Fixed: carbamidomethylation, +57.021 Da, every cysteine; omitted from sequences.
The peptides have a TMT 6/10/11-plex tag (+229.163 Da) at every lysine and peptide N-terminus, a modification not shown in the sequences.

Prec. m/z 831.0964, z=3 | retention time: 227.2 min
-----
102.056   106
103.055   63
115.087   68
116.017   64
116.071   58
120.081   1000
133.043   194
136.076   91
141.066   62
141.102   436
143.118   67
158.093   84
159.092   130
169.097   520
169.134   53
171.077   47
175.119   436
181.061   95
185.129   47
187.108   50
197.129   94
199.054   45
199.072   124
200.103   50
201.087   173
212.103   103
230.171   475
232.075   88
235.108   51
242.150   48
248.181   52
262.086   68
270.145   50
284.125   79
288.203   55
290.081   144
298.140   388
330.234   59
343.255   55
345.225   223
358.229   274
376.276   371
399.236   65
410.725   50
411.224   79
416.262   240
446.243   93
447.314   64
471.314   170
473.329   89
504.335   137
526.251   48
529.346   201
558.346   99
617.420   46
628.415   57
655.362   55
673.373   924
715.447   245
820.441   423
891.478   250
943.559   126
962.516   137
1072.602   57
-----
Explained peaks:
y_1 +R	175.119
y_2 +I	288.203
y_3 +G	345.225
y_4 +A	416.262
y_5 +L	529.346
y_6 +V	628.415
y_7 +S	715.447
y_9 +ID	943.559
y_10 +E	1072.602
b_1 +Q	358.229
b_2 +L	471.314
b_3 +S	558.346
b_4 +D	673.373
b_5 +F	820.441
b_6 +A	891.478
b_7 +A	962.516
y_1-NH3	158.093
y_4-NH3	399.236
b_4-H2O	655.362
a_1	330.234
int. PA-CO	141.102
int. PA	169.097
int. LA	185.129
int. SV	187.108
int. AE	201.087
int. AC	232.075
int. LAG	242.150
int. CE-CO	262.086
int. CE	290.081
int. EPA	298.140
int. PAEI	411.224
int. PAEID	526.251
imm. E	102.056
imm. F	120.081
imm. C(cam)	133.043
tag ion	230.171
Putative peptide: QLSDFAACEPAEIDSVLAGIR (high)
PTMs: only the fixed ones; Chemical formula: C105[13C]4H176N27[15N]O36S; Calculated mass: 2490.2627 Da; Bond coverage: 16 of 20

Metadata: Sample origin: Emiliania huxleyi. Proteins were proteolysed with trypsin. The measurements used Q Exactive HF as the mass spectrometer and HCD for fragmentation.